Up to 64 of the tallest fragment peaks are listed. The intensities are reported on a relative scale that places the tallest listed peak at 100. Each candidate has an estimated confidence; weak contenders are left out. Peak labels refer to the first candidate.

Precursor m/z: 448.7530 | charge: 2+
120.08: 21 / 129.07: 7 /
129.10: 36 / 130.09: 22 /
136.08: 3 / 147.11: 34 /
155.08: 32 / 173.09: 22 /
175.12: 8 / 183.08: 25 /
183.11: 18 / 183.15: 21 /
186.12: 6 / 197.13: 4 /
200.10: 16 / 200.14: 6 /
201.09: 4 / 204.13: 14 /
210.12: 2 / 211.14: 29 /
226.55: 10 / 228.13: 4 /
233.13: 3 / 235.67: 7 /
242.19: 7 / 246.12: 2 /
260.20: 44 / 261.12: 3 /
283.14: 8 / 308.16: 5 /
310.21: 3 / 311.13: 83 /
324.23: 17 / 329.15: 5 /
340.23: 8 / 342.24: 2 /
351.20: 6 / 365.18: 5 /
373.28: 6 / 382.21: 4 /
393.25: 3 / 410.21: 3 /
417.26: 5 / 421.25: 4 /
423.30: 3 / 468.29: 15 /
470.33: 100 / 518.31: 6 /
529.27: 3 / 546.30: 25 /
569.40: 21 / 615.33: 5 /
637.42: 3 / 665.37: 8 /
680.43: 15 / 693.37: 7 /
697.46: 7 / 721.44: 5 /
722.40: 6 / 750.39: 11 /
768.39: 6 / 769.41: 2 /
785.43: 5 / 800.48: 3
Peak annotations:
129.10	y1-H2O
147.11	y1
546.30	b4
130.09	y1-NH3
120.08	Imm-F
204.13	y2
750.39	b6
665.37	a5
693.37	b5
722.40	a6
351.20	y3
186.12	y2-H2O
518.31	a4
417.26	b3
529.27	b4-NH3
Best match: RLFEFGK, near certain, 98%
Modified residues: none
Elemental formula: C43H65N11O10
Monoisotopic mass: 895.4916 Da
Error: -0.2 ppm
Intensity explained: 25%
Bonds covered: 4 of 6
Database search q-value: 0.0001
Protein match: Fibronectin type III domain-containing protein (Ferpe_0089, H9U9Q8)
Residues whose order the peaks leave open: R1-F3

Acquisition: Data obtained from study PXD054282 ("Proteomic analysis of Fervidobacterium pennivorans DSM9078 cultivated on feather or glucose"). Derived from Fervidobacterium pennivorans DSM 9078. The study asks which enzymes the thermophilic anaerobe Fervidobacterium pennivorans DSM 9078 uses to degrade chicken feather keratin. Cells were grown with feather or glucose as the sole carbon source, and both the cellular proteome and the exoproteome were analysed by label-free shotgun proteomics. Digestion enzyme: trypsin. The instrument used was Orbitrap Exploris 480.